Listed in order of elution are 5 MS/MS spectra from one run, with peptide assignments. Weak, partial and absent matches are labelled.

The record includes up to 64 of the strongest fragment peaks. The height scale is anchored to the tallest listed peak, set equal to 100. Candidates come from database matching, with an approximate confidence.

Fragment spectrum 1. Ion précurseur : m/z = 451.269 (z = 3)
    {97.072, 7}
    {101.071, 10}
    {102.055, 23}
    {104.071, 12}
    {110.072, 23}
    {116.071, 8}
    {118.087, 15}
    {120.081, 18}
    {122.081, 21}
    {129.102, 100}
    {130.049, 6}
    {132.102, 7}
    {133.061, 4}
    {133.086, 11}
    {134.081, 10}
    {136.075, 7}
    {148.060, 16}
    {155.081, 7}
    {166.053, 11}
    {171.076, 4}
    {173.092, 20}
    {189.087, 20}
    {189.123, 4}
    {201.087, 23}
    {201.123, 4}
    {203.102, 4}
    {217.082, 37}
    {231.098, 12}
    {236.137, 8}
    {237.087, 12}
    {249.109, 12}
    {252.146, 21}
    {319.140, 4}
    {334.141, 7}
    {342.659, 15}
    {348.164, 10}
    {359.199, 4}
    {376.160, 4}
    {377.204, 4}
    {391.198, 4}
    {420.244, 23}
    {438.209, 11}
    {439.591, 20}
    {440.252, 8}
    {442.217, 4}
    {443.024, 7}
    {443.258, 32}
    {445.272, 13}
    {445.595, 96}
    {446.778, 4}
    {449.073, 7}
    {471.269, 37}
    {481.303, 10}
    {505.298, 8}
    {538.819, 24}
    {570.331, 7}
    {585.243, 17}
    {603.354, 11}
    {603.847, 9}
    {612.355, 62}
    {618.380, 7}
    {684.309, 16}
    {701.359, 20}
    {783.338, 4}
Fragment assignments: 148.060: y1, 249.109: y2, 377.204: y3, 505.298: y4, 618.380: y5, 481.303: y8++, 538.819: y9++, 612.355: y10++, 391.198: b3, 130.049: y1-H2O, 231.098: y2-H2O, 603.354: y10-H2O++, 603.847: y10-NH3++, 445.272: precursor-H2O+++, 445.595: precursor-NH3+++, 102.055: imm. E, 120.081: imm. F
Peptide: KFDKSKLKKTE
P(correct): 99%
Competing matches: none
PTMs: none
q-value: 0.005

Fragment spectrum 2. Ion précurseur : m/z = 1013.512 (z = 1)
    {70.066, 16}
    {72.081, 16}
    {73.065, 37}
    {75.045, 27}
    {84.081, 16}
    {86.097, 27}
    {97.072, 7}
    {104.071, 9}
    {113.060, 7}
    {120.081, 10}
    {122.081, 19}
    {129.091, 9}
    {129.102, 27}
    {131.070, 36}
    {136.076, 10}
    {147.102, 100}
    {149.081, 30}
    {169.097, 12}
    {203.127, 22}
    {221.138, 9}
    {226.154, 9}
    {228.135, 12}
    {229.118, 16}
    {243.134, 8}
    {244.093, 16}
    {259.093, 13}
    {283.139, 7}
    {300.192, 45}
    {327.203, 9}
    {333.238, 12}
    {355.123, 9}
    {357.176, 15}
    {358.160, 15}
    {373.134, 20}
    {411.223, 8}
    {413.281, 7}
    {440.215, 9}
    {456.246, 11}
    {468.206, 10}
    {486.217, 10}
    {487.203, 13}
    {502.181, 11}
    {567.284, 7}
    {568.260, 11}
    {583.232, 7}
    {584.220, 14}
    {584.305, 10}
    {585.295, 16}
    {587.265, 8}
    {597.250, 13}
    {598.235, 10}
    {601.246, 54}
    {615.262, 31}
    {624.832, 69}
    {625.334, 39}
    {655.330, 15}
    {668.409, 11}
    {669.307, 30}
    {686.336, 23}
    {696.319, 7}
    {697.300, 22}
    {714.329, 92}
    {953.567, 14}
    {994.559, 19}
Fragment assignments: 300.192: y3, 229.118: b2, 358.160: b3, 486.217: b4, 601.246: b5, 714.329: b6, 169.097: y2-H2O, 468.206: b4-H2O, 583.232: b5-H2O, 584.220: b5-NH3, 696.319: b6-H2O, 697.300: b6-NH3, 686.336: a6, 355.123: internal DEQ-H2O, 357.176: internal QDI, 373.134: internal DEQ, 70.066: imm. P, 86.097: imm. L/I
Peptide: LDEQDILAP
P(correct): 45%
Competing matches: VEEENIPAL [40%]

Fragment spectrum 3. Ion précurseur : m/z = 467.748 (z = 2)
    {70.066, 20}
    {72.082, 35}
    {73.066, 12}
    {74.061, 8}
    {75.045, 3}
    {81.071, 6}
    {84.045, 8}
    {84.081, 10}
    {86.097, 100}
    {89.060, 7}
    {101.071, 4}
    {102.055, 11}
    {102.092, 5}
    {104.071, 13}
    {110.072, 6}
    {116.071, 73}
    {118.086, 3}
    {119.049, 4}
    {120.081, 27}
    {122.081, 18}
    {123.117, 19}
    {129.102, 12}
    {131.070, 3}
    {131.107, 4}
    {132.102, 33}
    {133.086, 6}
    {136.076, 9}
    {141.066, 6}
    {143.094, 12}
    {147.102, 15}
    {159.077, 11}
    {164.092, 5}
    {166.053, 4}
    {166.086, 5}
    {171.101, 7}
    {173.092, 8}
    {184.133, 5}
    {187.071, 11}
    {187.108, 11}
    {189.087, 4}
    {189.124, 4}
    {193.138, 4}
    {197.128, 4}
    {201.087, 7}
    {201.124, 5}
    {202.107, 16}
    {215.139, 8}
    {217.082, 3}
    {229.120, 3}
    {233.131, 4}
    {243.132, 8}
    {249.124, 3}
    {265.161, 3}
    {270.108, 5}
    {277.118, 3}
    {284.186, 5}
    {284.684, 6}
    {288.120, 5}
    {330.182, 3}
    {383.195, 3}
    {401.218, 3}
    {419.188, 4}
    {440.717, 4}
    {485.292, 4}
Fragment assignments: -
Peptide: not identified

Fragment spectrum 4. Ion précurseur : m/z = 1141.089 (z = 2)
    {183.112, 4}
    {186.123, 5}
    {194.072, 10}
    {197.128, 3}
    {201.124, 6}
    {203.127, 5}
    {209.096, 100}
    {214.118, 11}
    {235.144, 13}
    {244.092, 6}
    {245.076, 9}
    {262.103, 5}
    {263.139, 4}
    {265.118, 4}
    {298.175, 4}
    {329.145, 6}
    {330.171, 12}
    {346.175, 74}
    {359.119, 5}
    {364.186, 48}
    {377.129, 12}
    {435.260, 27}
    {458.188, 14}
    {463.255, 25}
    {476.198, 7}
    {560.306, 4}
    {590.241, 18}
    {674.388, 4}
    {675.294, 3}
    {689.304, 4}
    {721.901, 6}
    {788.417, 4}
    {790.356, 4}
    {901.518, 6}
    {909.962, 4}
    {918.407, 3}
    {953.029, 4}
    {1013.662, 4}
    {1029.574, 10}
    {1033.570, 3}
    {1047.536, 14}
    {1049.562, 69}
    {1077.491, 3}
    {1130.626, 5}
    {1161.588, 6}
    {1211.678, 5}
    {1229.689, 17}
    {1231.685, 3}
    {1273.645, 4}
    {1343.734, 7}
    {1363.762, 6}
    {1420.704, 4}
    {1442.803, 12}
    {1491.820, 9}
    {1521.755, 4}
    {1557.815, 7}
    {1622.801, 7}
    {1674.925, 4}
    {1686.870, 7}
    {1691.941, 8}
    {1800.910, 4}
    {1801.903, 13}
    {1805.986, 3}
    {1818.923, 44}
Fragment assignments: -
Peptide: no reliable match

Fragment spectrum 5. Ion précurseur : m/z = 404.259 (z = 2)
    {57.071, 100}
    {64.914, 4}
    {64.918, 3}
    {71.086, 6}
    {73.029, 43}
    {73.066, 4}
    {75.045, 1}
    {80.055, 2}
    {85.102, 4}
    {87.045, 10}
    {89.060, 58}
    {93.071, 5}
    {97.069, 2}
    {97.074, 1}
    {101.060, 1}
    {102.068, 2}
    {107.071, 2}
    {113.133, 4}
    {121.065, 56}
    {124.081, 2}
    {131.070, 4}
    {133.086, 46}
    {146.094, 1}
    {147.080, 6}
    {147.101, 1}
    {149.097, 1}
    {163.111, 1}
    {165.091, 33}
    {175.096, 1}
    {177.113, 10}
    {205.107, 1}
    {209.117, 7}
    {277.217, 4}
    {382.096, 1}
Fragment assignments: -
Peptide: no reliable match

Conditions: The sample comes from Homo sapiens. HLA class I peptides immunopurified from 1x10^9 cells with W6/32 antibody, eluted with 1% TFA, 5 kDa filtered; Reprosil C18-Aqua capillary column, 180 min 7-40% acetonitrile gradient, Q Exactive Plus data-dependent MS/MS. The sample: strain: HMy2.C1R transfected with HLA-B*40:02; material: B lymphoblastoid cells; extract: HLA class I-bound peptides (W6/32 immunoaffinity, acid elution). Measurement was carried out with no protease digestion. Fragmentation was done with HCD.